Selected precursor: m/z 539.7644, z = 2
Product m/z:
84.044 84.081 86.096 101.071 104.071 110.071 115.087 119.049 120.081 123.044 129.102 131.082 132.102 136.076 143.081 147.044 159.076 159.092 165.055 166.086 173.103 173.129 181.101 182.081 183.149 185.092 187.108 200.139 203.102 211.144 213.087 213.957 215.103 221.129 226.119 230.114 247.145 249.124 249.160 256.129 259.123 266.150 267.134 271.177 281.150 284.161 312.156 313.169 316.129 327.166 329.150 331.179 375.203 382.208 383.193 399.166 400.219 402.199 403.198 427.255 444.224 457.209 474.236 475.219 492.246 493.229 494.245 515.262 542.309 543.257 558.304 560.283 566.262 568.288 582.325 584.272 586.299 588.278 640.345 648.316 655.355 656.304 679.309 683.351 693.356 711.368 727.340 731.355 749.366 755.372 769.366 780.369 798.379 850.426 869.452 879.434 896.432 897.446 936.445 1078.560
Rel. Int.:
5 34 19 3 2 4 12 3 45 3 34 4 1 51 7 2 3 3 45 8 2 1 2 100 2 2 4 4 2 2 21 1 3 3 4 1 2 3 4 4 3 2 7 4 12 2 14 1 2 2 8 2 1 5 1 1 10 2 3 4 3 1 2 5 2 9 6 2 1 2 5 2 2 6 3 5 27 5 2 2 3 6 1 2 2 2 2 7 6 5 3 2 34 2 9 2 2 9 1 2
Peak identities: 84.044 -> imm(E-18), 84.081 -> imm(K-17), 115.087 -> a2, 136.076 -> imm(Y), 143.081 -> b2, 159.092 -> imm(W), 182.081 -> y1, 185.092 -> PD-28 internal, 187.108 -> DV-28 internal, 213.087 -> PD internal, 215.103 -> DV internal, 271.177 -> b3, 281.150 -> y2, 312.156 -> PDV internal, 316.129 -> EW internal, 382.208 -> b4-18, 383.193 -> b4-17, 399.166 -> WPD internal, 400.219 -> b4, 444.224 -> KEW internal, 475.219 -> y4-18, 493.229 -> y4, 515.262 -> AKEW internal, 558.304 -> a5, 568.288 -> b5-18, 586.299 -> b5, 655.355 -> a6, 679.309 -> y5, 683.351 -> b6, 780.369 -> b7-18, 798.379 -> b7, 869.452 -> a8, 879.434 -> b8-18, 897.446 -> b8, 936.445 -> y7
Candidates: {"AAKEWPDVY": "very high"}
Elemental formula: C51H71N11O15; Matched intensity: 56%; Cleavages seen: 7 of 8; Taxon: Homo sapiens; Precursor neutral mass: 1077.514 Da; Order not fixed by the main ion series: none
Probably mixed in: KAMYPGTFY (2+), giving 200.139 -> b2, 329.150 -> y2, 331.179 -> b3, 494.245 -> b4, 584.272 -> y5, 648.316 -> b6, 749.366 -> b7, 896.432 -> b8

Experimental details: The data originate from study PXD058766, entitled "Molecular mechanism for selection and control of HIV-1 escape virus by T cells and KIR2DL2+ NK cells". The study's record names Homo sapiens and Human immunodeficiency virus 1. Sample details: strain: CD4.221-C*12:02; material: B lymphoblastoid cells; treatment: HIV-1 NL4-3 PolV472A infection; genotype: virus Pol V472A mutant; time: 3 days post infection; extract: HLA class I peptides (W6/32 immunoprecipitation); fraction: even fraction pool. No protease digestion was performed before the peptides were measured. Data acquired on Q Exactive HF.